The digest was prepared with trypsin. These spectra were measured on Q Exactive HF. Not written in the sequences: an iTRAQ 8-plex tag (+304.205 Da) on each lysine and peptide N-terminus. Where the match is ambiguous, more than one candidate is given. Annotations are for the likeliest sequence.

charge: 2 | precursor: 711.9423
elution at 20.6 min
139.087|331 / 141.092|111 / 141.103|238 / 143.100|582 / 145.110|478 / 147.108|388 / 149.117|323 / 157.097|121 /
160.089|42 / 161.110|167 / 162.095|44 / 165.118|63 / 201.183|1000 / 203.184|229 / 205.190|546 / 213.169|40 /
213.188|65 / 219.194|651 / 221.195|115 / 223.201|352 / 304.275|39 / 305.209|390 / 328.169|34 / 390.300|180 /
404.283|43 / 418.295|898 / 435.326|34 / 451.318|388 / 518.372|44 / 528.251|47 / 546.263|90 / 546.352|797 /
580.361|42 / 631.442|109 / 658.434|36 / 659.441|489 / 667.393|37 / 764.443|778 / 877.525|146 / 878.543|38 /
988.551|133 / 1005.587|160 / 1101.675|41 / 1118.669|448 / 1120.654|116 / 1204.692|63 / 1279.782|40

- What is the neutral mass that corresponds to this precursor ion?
  1421.870 Da [(m/z − 1.00728) × 2].

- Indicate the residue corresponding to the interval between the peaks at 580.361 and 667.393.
  The peaks are 87.032 apart, matching serine (S) with residue mass 87.032.

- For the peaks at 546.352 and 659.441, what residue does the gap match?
  Here the gap is 113.089, a match for leucine or isoleucine (L/I) with its residue mass of 113.084.

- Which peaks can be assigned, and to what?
  y1 +K at 451.318, y2 +E at 580.361, y3 +S at 667.393, y4 +P at 764.443, y5 +L at 877.525, y6 +Q at 1005.587, b1 +I at 418.295, b2 +Q at 546.352, b3 +L at 659.441, y6-NH3 at 988.551, a1 at 390.300, a3 at 631.442

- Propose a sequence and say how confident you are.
  IQLPSEK
Probability: 0.99

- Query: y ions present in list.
  y1, y2, y3, y4, y5 and y6.

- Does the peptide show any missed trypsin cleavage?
  No missed sites.

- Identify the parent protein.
  Gamma-aminobutyric acid receptor-associated protein-like 2 (A0A3Q1FM91), residues 85 to 91 (other genes whose proteins hold it: 1).

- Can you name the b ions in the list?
  b1, b2 and b3.